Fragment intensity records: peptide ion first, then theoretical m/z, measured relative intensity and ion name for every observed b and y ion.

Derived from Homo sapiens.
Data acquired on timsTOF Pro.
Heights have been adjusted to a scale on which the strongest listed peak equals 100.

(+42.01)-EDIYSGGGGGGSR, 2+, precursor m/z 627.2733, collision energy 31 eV
262.151 72 y2
287.087 63 b2
400.171 45 b3
433.215 33 y5
490.237 41 y6
547.258 63 y7
563.235 39 b4
604.280 55 y8
691.312 90 y9
854.375 100 y10
967.459 24 y11
1082.486 24 y12

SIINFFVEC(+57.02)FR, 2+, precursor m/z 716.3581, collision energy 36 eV
314.207 52 b3
428.250 64 b4
482.218 100 y3
575.319 62 b5
611.261 55 y4
710.329 50 y5
722.387 27 b6
821.456 43 b7
857.397 68 y6
1004.466 84 y7
1118.509 57 y8
1231.593 25 y9

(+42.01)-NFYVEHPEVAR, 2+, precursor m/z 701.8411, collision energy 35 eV
246.156 45 y2
304.129 70 b2
345.224 22 y3
467.193 68 b3
474.267 20 y4
566.261 32 b4
571.320 100 y5
695.304 18 b5
708.379 73 y6
832.362 9 b6
837.421 76 y7
936.490 72 y8
1058.458 18 b8
1099.553 48 y9
1246.621 19 y10

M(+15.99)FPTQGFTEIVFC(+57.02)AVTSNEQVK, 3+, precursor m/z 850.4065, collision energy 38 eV
374.240 44 y3
392.164 16 b3
452.740 49 y8^2
493.212 50 b4
503.282 22 y4
568.274 57 y10^2
617.325 41 y5
621.270 29 b5
641.808 30 y11^2
678.292 37 b6
704.357 66 y6
805.405 36 y7
825.360 38 b7
904.473 100 y8
926.408 8 b8
936.464 21 y16^2
975.511 45 y9
1055.450 51 b9
1079.528 31 y19^2
1135.541 27 y10
1168.534 32 b10
1267.603 6 b11
1282.610 36 y11
1381.678 30 y12
1414.671 14 b12

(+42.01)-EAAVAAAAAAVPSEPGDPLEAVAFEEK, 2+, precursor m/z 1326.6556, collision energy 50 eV
276.155 77 y2
314.135 36 b3
405.198 41 y3
413.203 56 b4
484.240 50 b5
552.266 36 y4
555.277 50 b6
623.304 28 y5
626.314 34 b7
697.352 39 b8
768.389 100 b9
793.409 40 y7
839.426 87 b10
938.494 84 b11
1132.589 46 y10
1401.690 43 y13

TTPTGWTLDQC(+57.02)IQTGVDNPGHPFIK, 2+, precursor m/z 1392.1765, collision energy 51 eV
260.197 98 y2
504.318 100 y4
641.377 27 y5
795.451 23 y7
858.436 23 b8
909.494 46 y8
973.463 36 b9
1101.521 12 b10
1180.611 37 y11
1281.659 24 y12
1374.636 26 b12
1522.801 56 y14

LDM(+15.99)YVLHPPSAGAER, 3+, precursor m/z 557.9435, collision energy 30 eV
229.118 26 b2
344.175 40 y7^2
376.154 28 b3
392.701 78 y8^2
432.220 29 y4
461.230 28 y9^2
493.244 30 b8^2
503.257 25 y5
539.217 20 b4
567.307 19 y11^2
590.289 31 y6
638.285 41 b5
648.838 46 y12^2
687.342 98 y7
722.356 38 y13^2
749.356 34 b14^2
779.870 26 y14^2
784.395 100 y8
888.428 11 b7
921.454 10 y9
1034.538 15 y10

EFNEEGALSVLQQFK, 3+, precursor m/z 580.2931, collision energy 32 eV
277.118 18 b2
294.181 37 y2
332.195 12 y5^2
381.729 21 y6^2
391.161 15 b3
422.240 31 y3
520.204 4 b4
550.298 21 y4
649.246 9 b5
663.382 100 y5
706.268 16 b6
762.451 17 y6
777.305 17 b7
849.483 24 y7
890.389 22 b8
962.567 13 y8
1090.625 8 y10

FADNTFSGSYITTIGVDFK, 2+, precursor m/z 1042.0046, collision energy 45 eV
219.113 63 b2
294.181 82 y2
334.140 91 b3
409.208 75 y3
448.183 81 b4
508.277 31 y4
565.298 87 y5
678.382 53 y6
696.299 37 b6
779.430 100 y7
783.331 71 b7
880.477 66 y8
927.384 46 b9
993.562 69 y9
1156.625 65 y10
1243.657 85 y11
1300.678 35 y12
1304.579 37 b12
1387.710 38 y13
1405.627 63 b13

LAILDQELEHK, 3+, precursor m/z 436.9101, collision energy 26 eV
185.128 54 b2
284.172 39 y2
298.213 60 b3
392.203 40 y6^2
411.297 41 b4
413.214 93 y3
449.717 51 y7^2
506.259 67 y8^2
526.298 77 y4
526.324 62 b5
562.801 52 y9^2
581.809 24 b10^2
598.320 12 y10^2
655.341 53 y5
783.400 68 y6
783.425 53 b7
898.427 100 y7
1011.511 50 y8

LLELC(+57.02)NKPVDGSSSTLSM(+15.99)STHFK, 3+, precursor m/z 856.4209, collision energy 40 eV
227.175 78 b2
356.218 48 b3
621.295 51 y11^2
766.355 44 y6
801.396 11 b15^2
848.896 58 y16^2
853.387 54 y7
857.938 78 b16^2
969.965 100 y18^2
1067.519 60 y9
1067.592 13 b9
1106.522 53 y20^2
1171.044 48 y21^2
1182.619 49 b10

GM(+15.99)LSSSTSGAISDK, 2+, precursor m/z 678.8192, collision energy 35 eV
318.148 63 b3
349.172 96 y3
405.180 97 b4
677.346 78 y7
778.394 100 y8
865.426 60 y9
952.458 69 y10